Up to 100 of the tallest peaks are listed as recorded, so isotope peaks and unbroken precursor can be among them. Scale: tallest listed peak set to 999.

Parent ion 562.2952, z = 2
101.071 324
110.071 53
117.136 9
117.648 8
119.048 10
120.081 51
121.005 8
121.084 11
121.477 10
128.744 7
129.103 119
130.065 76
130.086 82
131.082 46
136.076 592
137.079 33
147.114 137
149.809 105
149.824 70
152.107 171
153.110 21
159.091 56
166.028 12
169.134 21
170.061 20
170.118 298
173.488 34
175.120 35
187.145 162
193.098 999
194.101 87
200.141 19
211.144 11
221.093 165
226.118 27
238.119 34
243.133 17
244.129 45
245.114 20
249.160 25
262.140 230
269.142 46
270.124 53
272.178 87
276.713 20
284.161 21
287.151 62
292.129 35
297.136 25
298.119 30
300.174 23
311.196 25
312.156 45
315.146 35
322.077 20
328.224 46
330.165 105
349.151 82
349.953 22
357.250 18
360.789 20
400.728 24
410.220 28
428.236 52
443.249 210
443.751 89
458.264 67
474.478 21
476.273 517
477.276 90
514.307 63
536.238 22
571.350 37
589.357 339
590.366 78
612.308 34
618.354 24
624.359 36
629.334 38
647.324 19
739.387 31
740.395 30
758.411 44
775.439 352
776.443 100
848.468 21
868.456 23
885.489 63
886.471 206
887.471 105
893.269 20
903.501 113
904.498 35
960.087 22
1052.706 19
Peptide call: GYQWLK[+86.0368]DK (90%)
Formula: C53H78N12O15
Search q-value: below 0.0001
Protein's organism: Mus musculus
Measured neutral mass: 1122.576 Da
Order taken from the database: G1-Y2
Annotation:
Q immonium 101.071
y_1-H2O 129.103
y_1-NH3 130.086
Y immonium 136.076
Y immonium M+1 137.079
y_1 147.114
W immonium 159.091
a_2 193.098
a_2 M+1 194.101
b_2 221.093
y_2-H2O 244.129
y_2-NH3 245.114
y_2 262.140
int. WL-CO 272.178
int. QW-CO 287.151
int. YQ 292.129
int. WL 300.174
int. QW 315.146
int. LK[+86.0368] 328.224
int. K[+86.0368]D 330.165
b_3 349.151
y_6-H2O^2 443.249
y_6-H2O^2 M+1 443.751
y_3-H2O 458.264
y_3 476.273
y_3 M+1 477.276
int. WLK[+86.0368] 514.307
y_4-H2O 571.350
y_4 589.357
y_4 M+1 590.366
int. WLK[+86.0368]D 629.334
y_5-NH3 758.411
y_5 775.439
y_5 M+1 776.443
y_6-H2O 885.489
y_6-NH3 886.471
y_6-NH3 M+1 887.471
y_6 903.501
y_6 M+1 904.498

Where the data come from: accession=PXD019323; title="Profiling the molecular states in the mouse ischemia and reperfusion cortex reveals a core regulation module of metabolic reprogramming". Sample origin: Mus musculus. Enzyme used for proteolysis: trypsin. Instrument and fragmentation method: Q Exactive Plus, HCD.